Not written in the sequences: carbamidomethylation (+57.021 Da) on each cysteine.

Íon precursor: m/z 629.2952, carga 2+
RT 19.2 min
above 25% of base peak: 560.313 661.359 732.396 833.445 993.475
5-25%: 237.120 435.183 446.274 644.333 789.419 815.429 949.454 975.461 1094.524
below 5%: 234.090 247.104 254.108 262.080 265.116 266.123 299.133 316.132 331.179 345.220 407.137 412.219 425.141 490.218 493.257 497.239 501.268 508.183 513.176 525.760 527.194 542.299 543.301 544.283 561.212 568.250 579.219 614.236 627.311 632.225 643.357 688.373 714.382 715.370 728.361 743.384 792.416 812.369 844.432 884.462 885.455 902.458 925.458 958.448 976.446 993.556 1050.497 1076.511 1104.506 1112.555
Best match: YTCTATNTLGR
Chance of being right: 0.99
Precursor mass error: -4.8 ppm
Fragment ions:
y3	345.220
y4	446.274
y5	560.313
y6	661.359
y6++	331.179
y7	732.396
y8	833.445
y9	993.475
y9++	497.239
y10	1094.524
b2	265.116
b3	425.141
y5-H2O	542.299
y6-H2O	643.357
y6-NH3	644.333
y7-H2O	714.382
y7-NH3	715.370
y8-H2O	815.429
y9-H2O	975.461
y9-NH3	976.446
y10-H2O	1076.511
b2-H2O	247.104
b3-H2O	407.137
b4-H2O	508.183
b5-H2O	579.219
a2	237.120

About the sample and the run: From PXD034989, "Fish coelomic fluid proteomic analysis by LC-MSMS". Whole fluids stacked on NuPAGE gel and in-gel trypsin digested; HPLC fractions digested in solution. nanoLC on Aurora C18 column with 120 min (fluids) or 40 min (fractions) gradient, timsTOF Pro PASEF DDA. Digestion enzyme: trypsin. MS used: timsTOF Pro.